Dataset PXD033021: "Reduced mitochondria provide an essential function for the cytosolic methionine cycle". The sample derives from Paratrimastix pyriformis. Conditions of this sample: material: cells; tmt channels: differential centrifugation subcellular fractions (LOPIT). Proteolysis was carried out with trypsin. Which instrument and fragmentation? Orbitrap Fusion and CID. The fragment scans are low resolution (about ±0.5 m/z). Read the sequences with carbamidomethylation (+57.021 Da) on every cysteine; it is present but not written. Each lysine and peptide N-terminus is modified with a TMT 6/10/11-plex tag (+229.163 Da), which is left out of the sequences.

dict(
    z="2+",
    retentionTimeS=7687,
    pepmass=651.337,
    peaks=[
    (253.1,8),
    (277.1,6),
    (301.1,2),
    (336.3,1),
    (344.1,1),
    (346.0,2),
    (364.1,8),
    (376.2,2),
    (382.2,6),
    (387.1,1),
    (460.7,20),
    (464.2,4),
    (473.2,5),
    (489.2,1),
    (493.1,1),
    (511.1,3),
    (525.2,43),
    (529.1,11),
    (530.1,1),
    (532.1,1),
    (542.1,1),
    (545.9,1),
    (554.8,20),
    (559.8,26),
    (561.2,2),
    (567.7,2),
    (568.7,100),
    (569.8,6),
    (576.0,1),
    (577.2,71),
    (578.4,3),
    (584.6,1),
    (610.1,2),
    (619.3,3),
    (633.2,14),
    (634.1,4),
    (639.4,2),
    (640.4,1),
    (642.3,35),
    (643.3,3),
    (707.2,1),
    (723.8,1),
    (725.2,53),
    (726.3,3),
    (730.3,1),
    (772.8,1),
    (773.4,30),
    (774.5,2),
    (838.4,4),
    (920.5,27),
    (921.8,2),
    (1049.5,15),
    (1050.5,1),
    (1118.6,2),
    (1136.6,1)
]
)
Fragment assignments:
253.1,y2 +SF
382.2,y3 +E
529.1,y4 +M(ox)
725.2,y6 +PV
838.4,y7 +L
464.2,b2 +AY
577.2,b3 +L
773.4,b5 +PV
920.5,b6 +M(ox)
1049.5,b7 +E
1136.6,b8 +S
364.1,y3-H2O
511.1,y4-H2O
642.3,prec-H2O++
530.1,y4 isotope
578.4,b3 isotope
726.3,y6 isotope
774.5,b5 isotope
1050.5,b7 isotope
Plausible peptides:
  AYLPVM(ox)ESF: 99%
Explained intensity: 50% | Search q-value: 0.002 | Termini: one end was not made by the enzyme | Order not fixed by the main ion series: A1-Y2, P4-V5